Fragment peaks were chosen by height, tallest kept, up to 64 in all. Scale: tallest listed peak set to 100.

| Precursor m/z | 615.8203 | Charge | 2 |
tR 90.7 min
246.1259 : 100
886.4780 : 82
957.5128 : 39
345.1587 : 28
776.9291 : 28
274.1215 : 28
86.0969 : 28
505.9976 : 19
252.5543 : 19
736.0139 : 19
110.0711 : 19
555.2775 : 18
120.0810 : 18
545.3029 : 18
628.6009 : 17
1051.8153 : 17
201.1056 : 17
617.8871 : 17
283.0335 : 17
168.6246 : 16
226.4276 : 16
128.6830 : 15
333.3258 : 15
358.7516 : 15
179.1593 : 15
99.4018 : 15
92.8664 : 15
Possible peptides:
#1 C(cam)LAPMLAEAVR - 0.90
Modifications: carbamidomethylation on C1
Molecular formula: C52H91N15O15S2
Bonds covered: 3 of 10
Organism: Sparus aurata
Observed mass: 1229.626 Da
Order taken from the database: C1-L2, P4-L6, A7-R11
Explained peaks: imm. L/I (86.0969) | a2 (246.1259) | b2 (274.1215) | b3 (345.1587) | y5 (545.3029) | y8 (886.4780) | y9 (957.5128)

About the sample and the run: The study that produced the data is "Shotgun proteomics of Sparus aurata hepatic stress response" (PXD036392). Source species: Sparus aurata. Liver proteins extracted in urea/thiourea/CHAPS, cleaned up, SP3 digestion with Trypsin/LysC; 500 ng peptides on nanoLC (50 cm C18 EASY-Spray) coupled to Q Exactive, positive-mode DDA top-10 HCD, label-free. For digestion, trypsin was used. The measurements were made on Q Exactive.